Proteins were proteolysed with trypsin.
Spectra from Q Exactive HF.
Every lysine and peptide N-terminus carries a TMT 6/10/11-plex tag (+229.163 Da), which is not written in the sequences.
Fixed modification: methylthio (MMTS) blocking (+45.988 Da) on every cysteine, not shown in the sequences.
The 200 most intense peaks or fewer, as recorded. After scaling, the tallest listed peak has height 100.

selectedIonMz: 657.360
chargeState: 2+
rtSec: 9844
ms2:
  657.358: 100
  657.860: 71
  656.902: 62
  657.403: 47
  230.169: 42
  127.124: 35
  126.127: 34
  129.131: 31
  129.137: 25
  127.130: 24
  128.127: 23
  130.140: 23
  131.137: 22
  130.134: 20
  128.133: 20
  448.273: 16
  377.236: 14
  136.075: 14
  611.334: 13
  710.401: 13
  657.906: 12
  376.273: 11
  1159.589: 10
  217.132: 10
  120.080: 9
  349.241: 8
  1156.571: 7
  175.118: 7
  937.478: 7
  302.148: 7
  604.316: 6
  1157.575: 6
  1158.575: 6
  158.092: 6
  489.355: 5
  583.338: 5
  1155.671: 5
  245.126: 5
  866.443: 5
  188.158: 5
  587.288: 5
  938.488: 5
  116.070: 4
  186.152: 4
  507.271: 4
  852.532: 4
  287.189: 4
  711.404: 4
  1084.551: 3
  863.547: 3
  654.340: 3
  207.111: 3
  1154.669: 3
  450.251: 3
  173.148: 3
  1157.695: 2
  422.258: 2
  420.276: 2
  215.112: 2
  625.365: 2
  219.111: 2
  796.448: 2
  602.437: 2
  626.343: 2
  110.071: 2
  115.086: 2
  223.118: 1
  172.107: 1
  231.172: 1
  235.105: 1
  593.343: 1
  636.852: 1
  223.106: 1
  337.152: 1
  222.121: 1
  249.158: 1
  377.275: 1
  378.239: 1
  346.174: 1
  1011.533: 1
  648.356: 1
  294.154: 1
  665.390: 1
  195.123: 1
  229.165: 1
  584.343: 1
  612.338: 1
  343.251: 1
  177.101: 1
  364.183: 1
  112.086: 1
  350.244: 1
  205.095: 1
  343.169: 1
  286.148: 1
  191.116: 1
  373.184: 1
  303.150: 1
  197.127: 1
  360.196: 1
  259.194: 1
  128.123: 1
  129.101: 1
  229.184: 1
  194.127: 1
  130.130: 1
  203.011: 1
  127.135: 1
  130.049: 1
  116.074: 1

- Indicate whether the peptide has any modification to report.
  Nope.

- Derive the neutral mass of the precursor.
  M = (m/z − 1.00728) × 2 = 1312.705 Da.

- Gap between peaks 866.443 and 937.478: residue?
  The observed gap, 71.035, agrees with the residue mass of alanine (A), 71.037.

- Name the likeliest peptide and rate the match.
  1. FAYVPFGAGR | 99%

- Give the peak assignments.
  parent++ 657.358, parent++ iso1 657.860, tag ion 230.169, tag reporter 127.124, tag reporter 126.127, tag reporter 129.131, tag reporter 129.137, tag reporter 127.130, tag reporter 128.127, tag reporter 130.140, tag reporter 131.137, tag reporter 130.134, tag reporter 128.133, b2 448.273, b1 377.236, imm. Y 136.075, b3 611.334, b4 710.401, internal-PF-CO 217.132, imm. F 120.080, a1 349.241, y1 175.118, y9 937.478, internal-PFG 302.148, y6 604.316, y1-NH3 158.092, a3 583.338, internal-PF 245.126, y8 866.443, y6-NH3 587.288, y9 iso1 938.488, b4 iso1 711.404, internal-AY-CO 207.111, a2 420.276, y2-NH3 215.112, tag ion iso1 231.172, internal-AY 235.105, b1 iso1 378.239, b7 1011.533, parent-H2O++ 648.356, a3 iso1 584.343, b3 iso1 612.338, internal-FG-CO 177.101, imm. R-NH3 112.086, a1 iso1 350.244, internal-FG 205.095, y4-NH3 343.169, y3-NH3 286.148, internal-PFGA 373.184, internal-PFG iso1 303.150, internal-VP 197.127, y4 360.196, tag reporter 128.123, tag reporter 130.130, tag reporter 127.135
Likely co-fragmented peptide: GYGFGLIK/2 at m/z 656.90, with y1 376.273, b2 450.251, y2 489.355, b3 507.271, y3 602.437, b4 654.340, y6 863.547